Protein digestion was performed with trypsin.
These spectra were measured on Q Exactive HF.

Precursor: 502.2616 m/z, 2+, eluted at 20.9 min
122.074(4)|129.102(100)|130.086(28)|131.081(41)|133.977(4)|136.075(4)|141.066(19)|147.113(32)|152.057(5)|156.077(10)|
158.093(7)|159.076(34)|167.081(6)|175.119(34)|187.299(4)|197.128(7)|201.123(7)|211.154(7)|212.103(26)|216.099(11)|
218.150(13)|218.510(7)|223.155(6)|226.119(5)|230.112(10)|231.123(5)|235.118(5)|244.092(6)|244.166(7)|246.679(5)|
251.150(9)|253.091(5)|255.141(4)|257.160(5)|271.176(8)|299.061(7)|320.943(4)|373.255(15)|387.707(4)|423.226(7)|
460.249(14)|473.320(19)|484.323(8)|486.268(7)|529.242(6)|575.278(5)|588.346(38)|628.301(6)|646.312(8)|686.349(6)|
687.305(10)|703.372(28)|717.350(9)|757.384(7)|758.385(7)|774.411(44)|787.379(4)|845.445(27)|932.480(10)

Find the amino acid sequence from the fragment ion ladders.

The 2+ precursor ion, m/z 502.2616, has neutral mass 1002.509 Da.

From a start of water plus a proton (19.018), the y ions read from the C-terminal end:
y1 147.113: +128.095 = K
y2 218.150: +71.037 = A
y4 473.320: +255.170 = perhaps R + V (order unknown)
y5 588.346: +115.026 = D
y6 703.372: +115.026 = D
y7 774.411: +71.039 = A
y8 845.445: +71.034 = A
y9 932.480: +87.035 = S
How far from the last y ion to MH+? 71.04 = A

b-ion ladder, read starting at the N-terminus, from a single proton (1.007):
b2 159.076: +158.069 = perhaps A + S, or G + T (order unknown)
b3 230.112: +71.036 = A
b? 687.305: +457.193 = a gap (residues unknown)
From the last b ion to the whole peptide (MH+ - H2O): 298.20 = a gap (residues unknown)

b 687.305 plus y 473.320 differs from the neutral mass plus two protons by 156.10 = R
b 687.305 plus y 218.150 differs from the neutral mass plus two protons by 99.07 = V

With a calculated mass of 1002.509 Da, ASAADDRVAK is the matched peptide.

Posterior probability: 99%
Interpreted peaks: 147.113 y1, 218.150 y2, 473.320 y4, 588.346 y5, 703.372 y6, 774.411 y7, 387.707 y7++, 845.445 y8, 423.226 y8++, 932.480 y9, 159.076 b2, 230.112 b3, 687.305 b7, 129.102 y1-H2O, 130.086 y1-NH3, 201.123 y2-NH3, 686.349 y6-NH3, 757.384 y7-NH3, 141.066 b2-H2O, 212.103 b3-H2O, 131.081 a2